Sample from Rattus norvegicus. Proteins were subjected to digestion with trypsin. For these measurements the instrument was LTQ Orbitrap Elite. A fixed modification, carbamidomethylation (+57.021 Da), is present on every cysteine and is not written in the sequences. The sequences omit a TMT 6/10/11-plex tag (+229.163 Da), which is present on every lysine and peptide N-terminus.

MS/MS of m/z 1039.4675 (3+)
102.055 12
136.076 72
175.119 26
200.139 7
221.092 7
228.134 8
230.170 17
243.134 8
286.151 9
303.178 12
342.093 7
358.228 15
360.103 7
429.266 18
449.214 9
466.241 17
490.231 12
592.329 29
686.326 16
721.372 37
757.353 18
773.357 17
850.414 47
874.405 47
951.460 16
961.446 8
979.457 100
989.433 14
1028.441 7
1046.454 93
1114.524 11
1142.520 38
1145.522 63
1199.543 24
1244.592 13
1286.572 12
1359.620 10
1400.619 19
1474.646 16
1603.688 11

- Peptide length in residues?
  The peptide has 25 residues.

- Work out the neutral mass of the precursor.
  3115.381 Da = 3 × (m/z − 1.00728).

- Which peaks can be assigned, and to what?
  - y1 +R, 175.119
- y2 +Q, 303.178
- y3 +Y, 466.241
- y5 +GY, 686.326
- y6 +S, 773.357
- y7 +T, 874.405
- y8 +D, 989.433
- y9 +G, 1046.454
- y10 +V, 1145.522
- y11 +V, 1244.592
- y12 +D, 1359.620
- y13 +D, 1474.646
- y14 +E, 1603.688
- b1 +Q, 358.228
- b2 +A, 429.266
- b3 +Y, 592.329
- b4 +E, 721.372
- b5 +E, 850.414
- b6 +E, 979.457
- b7 +Y, 1142.520
- b8 +G, 1199.543
- b9 +S, 1286.572
- b10 +N, 1400.619
- y2-17, 286.151
- y3-17, 449.214
- y9-18, 1028.441
- b6-18, 961.446
- a6, 951.460
- a7, 1114.524
- int. NL-28, 200.139
- int. YG, 221.092
- int. NL, 228.134
- int. LE, 243.134
- int. EDD-18, 342.093
- int. EDD, 360.103
- immonium E, 102.055
- immonium Y, 136.076
- intact tag, 230.170

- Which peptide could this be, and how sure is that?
  1) QAYEEEYGSNLEDDVVGDTSGYYQR - firm, 99%

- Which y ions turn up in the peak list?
  y1, y2, y3, y5, y6, y7, y8, y9, y10, y11, y12, y13 and y14.